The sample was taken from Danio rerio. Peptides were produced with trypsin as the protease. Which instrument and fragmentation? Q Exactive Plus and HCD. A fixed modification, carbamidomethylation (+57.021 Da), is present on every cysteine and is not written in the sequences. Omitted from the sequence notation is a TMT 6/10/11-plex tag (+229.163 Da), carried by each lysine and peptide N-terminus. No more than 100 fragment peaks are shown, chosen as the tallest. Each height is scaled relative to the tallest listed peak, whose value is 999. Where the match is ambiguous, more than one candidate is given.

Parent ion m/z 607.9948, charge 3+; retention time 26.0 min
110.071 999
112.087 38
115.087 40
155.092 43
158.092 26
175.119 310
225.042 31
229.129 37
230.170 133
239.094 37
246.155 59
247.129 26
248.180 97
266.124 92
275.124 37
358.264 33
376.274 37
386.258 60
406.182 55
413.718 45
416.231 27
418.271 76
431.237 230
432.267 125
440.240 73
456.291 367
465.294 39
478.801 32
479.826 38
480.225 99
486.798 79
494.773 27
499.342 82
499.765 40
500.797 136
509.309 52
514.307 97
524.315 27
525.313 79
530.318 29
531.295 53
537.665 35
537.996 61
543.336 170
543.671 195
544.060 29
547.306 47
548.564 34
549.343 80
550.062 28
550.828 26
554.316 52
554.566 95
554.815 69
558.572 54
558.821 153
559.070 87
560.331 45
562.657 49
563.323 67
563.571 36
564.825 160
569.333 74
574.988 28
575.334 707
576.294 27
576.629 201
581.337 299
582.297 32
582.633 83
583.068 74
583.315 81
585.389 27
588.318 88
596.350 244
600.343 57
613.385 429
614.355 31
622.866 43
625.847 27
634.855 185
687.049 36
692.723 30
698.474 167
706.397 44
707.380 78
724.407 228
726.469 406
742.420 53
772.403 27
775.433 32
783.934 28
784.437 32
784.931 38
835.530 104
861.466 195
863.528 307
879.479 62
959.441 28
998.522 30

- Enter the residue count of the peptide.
  14 amino acid residues.

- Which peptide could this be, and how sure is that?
  GVLNLHHQAS(+79.97)PLAR
P(correct): 0.99

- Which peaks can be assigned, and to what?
  110.07 = immonium H | 575.33 = precursor-H3PO4^3+ | 613.39 = b4 | 726.47 = b5 | 456.29 = y4 | 175.12 = y1 | 863.53 = b6 | 431.24 = y8-H3PO4^2+ | 724.41 = y7-H3PO4 | 861.47 = y8-H3PO4 | 634.86 = b10-H3PO4^2+ | 698.47 = a5 | 564.83 = b8^2+ | 500.80 = b7^2+ | 230.17 = cleaved tag | 432.27 = b6^2+ | 835.53 = a6 | 480.23 = y8^2+ | 266.12 = internal HQ | 499.34 = b3 | 525.31 = y5-H3PO4 | 386.26 = b2 | 246.16 = y2 | 600.34 = b9^2+ | 499.77 = y9-H3PO4^2+ | 112.09 = immonium R-NH3 | 275.12 = internal HH | 229.13 = y2-NH3 | 358.26 = a2 | 998.52 = y9-H3PO4 | 959.44 = y8 | 585.39 = a4 | 247.13 = internal HH-CO | 158.09 = y1-NH3

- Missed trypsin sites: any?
  It has none.